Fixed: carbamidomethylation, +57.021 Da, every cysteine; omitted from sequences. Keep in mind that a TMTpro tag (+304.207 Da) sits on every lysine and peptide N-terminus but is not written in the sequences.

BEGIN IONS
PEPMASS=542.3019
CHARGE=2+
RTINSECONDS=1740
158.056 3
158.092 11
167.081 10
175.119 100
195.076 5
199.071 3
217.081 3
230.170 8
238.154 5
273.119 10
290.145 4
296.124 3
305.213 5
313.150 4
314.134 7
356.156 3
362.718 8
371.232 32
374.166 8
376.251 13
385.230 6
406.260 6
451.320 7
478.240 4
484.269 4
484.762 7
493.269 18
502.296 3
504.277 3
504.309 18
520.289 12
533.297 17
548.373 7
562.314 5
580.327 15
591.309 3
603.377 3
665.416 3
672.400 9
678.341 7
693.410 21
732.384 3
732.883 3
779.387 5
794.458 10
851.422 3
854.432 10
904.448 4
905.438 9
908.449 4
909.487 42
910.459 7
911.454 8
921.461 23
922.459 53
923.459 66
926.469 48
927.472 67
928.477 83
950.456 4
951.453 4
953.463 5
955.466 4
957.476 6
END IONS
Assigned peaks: 158.09 y1-NH3; 175.12 y1; 273.12 y2-NH3; 290.15 y2; 305.21 cleaved tag; 374.17 y3-NH3; 406.26 b1; 504.28 y4; 533.30 precursor-H2O++; 562.31 b3-H2O; 580.33 b3; 591.31 y5; 665.42 a4; 678.34 y6; 693.41 b4; 794.46 b5; 909.49 b6
Plausible peptides:
1. TSSLTDR (almost certain)
Mods: only the fixed ones
Monoisotopic mass: 1082.5892 Da
Taxon: Homo sapiens
Stretches of unproven order: none

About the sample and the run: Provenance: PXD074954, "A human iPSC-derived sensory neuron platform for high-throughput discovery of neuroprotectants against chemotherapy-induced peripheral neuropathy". Source organism: Homo sapiens. Sample conditions: run type: fraction series; extract: Fe-NTA phosphopeptide enrichment; fraction: 19. Peptides were produced with trypsin as the protease. The fragmentation method was HCD, and the measurements were made on Orbitrap Ascend.